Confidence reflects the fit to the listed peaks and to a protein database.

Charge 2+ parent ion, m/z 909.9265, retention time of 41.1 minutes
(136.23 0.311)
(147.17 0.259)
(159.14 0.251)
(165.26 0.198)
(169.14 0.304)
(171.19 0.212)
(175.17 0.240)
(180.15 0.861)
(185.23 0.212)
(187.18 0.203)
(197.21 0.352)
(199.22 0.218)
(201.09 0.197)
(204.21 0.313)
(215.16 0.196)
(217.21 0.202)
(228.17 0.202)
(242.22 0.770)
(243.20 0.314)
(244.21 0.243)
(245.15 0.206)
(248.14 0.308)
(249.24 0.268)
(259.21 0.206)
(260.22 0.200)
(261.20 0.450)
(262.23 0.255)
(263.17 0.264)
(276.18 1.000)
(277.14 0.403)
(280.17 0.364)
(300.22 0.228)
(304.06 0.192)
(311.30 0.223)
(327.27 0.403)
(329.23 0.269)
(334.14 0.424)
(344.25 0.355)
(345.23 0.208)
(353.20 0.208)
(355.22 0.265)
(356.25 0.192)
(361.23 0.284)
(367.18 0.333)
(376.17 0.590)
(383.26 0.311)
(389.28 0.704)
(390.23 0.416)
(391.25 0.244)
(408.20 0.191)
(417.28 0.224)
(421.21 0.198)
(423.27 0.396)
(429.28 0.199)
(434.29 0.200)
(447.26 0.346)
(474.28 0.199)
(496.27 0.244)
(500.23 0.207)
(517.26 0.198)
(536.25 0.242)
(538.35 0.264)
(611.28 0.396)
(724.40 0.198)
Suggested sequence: LM[+15.9949]DAIDSGYLIDEYGK [almost certain]
Chemical formula: C80H123N17O29S | Calculated monoisotopic mass: 1817.8393 Da | Intensity explained: 20% | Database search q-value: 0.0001 | Protein: Hexamerin 70c (Hex70c, A0A8U1C2Y4) | Protein positions: 336-351 | Protein's organism: Apis mellifera | Neutral mass: 1817.838 Da | Order not shown by the fragments: L1-M2, I5-L10
Peaks accounted for: y1 = 147.17, y2 = 204.21, y3 = 367.18, y4 = 496.27, y5 = 611.28, y6 = 724.40, b2 = 261.20, b3 = 376.17, b4 = 447.26, y2-NH3 = 187.18, b4-H2O = 429.28, imm(Y) = 136.23

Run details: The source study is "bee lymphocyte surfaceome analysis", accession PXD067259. In terms of species, the sample is from Apis mellifera. Conditions of this sample: material: hemocytes; extract: cell-surface tryptic shaving peptides. Digestion: trypsin. Note that the data were acquired on Orbitrap Exploris 240 with HCD fragmentation. Fragment tolerance: 0.5 m/z.